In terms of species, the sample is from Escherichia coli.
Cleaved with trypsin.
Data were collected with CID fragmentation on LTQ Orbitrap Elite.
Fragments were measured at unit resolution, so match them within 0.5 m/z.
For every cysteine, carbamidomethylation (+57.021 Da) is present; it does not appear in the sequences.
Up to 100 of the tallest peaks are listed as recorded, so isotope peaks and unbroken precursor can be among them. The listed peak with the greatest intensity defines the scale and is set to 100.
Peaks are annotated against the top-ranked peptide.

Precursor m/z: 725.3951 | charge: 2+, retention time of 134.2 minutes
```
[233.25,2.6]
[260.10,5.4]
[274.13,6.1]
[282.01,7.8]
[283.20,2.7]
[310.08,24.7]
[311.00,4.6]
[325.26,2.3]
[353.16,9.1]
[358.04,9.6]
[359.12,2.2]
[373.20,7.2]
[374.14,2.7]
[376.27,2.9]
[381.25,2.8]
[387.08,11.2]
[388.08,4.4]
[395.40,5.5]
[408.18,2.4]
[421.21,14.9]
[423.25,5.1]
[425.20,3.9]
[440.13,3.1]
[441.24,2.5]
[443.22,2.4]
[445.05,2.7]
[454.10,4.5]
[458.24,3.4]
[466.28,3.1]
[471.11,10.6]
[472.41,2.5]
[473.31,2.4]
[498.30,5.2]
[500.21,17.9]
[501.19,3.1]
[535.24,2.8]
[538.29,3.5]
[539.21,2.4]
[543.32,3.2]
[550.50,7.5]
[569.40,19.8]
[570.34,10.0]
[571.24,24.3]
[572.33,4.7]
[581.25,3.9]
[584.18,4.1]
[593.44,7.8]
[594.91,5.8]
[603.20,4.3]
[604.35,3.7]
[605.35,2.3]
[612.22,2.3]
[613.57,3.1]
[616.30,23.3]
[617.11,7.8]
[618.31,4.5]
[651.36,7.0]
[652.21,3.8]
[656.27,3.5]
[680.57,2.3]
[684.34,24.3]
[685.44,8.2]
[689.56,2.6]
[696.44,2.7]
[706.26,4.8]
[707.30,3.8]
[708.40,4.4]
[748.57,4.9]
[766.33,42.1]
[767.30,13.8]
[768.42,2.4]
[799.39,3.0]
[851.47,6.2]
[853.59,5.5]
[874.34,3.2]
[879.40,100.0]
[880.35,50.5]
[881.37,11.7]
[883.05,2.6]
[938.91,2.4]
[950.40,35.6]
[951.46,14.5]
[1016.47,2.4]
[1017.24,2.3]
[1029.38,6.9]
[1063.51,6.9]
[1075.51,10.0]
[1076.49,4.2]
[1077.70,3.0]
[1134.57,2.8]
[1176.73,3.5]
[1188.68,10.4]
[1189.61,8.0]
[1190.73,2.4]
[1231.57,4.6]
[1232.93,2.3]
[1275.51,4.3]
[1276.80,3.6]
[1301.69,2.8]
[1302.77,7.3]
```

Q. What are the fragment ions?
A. 274.13 is y2, 387.08 is b4, 421.21 is y3, 500.21 is b5, 501.19 is b5 13C, 571.24 is b6, 572.33 is b6 13C, 616.30 is y11++, 651.36 is y5, 652.21 is y5 13C, 684.34 is b7, 685.44 is b7 13C, 766.33 is y6, 767.30 is y6 13C, 799.39 is b8, 879.40 is y7, 880.35 is y7 13C, 950.40 is y8, 951.46 is y8 13C, 1029.38 is b10, 1063.51 is y9, 1134.57 is y10, 1231.57 is y11, 1275.51 is b12

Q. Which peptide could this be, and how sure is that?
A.
* AFPAIALDTEFVR	firm, 99%